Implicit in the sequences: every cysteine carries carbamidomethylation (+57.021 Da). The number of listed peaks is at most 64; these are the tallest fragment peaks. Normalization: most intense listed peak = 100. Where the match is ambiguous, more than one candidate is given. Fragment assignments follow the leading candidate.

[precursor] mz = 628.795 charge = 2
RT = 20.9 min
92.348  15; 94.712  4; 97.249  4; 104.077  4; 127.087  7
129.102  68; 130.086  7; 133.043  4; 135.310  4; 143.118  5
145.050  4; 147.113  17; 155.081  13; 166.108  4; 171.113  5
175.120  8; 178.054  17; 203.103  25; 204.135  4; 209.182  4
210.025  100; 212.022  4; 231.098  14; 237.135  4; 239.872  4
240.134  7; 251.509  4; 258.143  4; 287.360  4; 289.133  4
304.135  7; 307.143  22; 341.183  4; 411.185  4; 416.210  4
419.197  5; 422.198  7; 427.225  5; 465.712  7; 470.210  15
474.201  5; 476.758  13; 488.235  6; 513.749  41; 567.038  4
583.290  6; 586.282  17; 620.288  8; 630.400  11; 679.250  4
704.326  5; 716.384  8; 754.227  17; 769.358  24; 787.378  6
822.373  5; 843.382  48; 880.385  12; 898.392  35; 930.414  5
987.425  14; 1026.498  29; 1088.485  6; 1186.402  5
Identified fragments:
- y1, 147.113
- y2, 307.143
- y3, 470.210
- y4, 583.290
- y6, 769.358
- y7, 898.392
- y8, 1026.498
- y8^2+, 513.749
- b2, 231.098
- b4, 488.235
- b7, 787.378
- y1-H2O, 129.102
- y1-NH3, 130.086
- y2-H2O, 289.133
- y7-H2O, 880.385
- b3-H2O, 341.183
- a2, 203.103
- precursor-NH3^2+, 620.288
- immonium C(cam), 133.043
Best candidate: TEKEGEIYCK
Posterior probability: 99%
Mods: only the fixed ones
Formula: C53H85N13O20S
Theoretical neutral mass: 1255.5755 Da
Intensity explained: 44%
Bonds covered: 7 of 9
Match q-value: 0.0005
Protein's organism: Homo sapiens
Precursor neutral mass: 1255.575 Da

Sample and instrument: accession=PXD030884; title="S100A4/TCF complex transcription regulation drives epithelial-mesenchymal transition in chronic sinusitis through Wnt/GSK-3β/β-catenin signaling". The sample was prepared from Homo sapiens. Proteins were digested with trypsin. Note that the data were acquired on Q Exactive HF with HCD fragmentation.